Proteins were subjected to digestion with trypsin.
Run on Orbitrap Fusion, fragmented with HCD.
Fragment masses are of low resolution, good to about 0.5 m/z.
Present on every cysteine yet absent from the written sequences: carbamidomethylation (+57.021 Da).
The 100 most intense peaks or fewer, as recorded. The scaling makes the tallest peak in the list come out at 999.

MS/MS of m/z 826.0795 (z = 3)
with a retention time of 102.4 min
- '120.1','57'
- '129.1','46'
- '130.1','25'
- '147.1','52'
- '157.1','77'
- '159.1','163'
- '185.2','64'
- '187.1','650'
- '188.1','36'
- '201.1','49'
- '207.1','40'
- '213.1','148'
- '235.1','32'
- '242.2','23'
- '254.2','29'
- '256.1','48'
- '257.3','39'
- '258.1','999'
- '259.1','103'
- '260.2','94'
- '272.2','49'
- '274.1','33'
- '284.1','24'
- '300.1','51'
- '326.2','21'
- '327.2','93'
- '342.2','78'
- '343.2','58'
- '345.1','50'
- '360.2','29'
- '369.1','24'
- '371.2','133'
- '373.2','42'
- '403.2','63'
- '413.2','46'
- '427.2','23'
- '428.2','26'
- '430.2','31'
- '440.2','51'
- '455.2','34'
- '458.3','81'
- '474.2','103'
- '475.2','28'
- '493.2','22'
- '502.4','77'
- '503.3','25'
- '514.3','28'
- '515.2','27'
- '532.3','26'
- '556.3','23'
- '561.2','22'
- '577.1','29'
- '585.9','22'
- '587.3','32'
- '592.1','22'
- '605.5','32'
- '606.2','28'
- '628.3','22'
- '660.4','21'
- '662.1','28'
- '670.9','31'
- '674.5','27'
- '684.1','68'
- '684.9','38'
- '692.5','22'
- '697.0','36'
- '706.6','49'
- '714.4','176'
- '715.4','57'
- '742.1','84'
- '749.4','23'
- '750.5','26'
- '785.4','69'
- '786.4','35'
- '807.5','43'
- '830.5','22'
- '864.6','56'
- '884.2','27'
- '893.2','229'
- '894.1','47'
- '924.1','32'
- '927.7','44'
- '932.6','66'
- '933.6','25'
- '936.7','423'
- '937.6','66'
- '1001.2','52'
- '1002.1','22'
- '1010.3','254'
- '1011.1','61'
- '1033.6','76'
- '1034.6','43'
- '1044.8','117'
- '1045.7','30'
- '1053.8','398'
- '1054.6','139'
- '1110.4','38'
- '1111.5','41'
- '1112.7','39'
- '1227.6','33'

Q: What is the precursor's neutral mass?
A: Neutral mass = 3 × (m/z − 1.00728) = 2475.217 Da.

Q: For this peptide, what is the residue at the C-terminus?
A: K, lysine.

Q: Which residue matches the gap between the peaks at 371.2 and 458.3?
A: A difference of 87.1 is observed; it matches serine (S), residue mass 87.0.

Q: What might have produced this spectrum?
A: DAALSFSGNMAALGHTFAPDEILK
Certainty: 99%

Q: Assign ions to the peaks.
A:
- 120.1: F immonium
- 129.1: y1-H2O
- 147.1: y1
- 159.1: a2
- 187.1: b2
- 258.1: b3
- 260.2: y2
- 371.2: b4
- 373.2: y3
- 458.3: b5
- 502.4: y4
- 503.3: y4 13C
- 587.3: b6-H2O
- 670.9: y12++
- 714.4: y6
- 715.4: y6 13C
- 742.1: y14++
- 749.4: b8
- 785.4: y7
- 786.4: y7 13C
- 807.5: y15++
- 864.6: y16++
- 893.2: y17++
- 932.6: y8
- 933.6: y8 13C
- 936.7: y18++
- 1010.3: y19++
- 1033.6: y9
- 1034.6: y9 13C
- 1044.8: y20-H2O++
- 1053.8: y20++
- 1227.6: y11

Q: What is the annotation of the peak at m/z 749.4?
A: m/z 749.4: b8, the first 8 residues (DAALSFSG), charge 1+.

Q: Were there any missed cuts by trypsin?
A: None were missed.